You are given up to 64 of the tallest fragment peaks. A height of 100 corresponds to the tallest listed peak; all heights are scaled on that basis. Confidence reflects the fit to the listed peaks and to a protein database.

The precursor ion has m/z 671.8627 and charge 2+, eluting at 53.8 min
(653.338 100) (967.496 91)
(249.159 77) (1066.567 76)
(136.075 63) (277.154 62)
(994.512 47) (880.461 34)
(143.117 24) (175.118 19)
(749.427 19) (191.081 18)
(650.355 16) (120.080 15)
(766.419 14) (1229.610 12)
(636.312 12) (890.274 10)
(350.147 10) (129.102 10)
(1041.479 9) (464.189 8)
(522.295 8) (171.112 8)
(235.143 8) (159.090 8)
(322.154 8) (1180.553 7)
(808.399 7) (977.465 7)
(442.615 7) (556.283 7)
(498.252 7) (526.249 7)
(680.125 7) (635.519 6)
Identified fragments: 120.080 is immonium F | 136.075 is immonium Y | 175.118 is y_1 | 249.159 is a_2 | 277.154 is b_2 | 556.283 is y_4 | 636.312 is y_5-17 | 653.338 is y_5 | 766.419 is y_6 | 880.461 is y_7 | 967.496 is y_8 | 1066.567 is y_9 | 1229.610 is y_10
ID: IYVSNIPFSFR - 99%
Mass error: +2.0 ppm
Intensity explained: 69%
Cleavages seen: 8 of 10
Species: Caenorhabditis elegans
Measured neutral mass: 1341.711 Da
Residues whose order the peaks leave open: F8-F10

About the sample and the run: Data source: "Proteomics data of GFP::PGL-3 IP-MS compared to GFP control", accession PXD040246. The sample comes from Caenorhabditis elegans. Sample conditions: material: embryos; treatment: heat stress (26 °C); extract: GFP-Trap immunoprecipitation. The protease used was trypsin. Instrument: Orbitrap Exploris 480, HCD.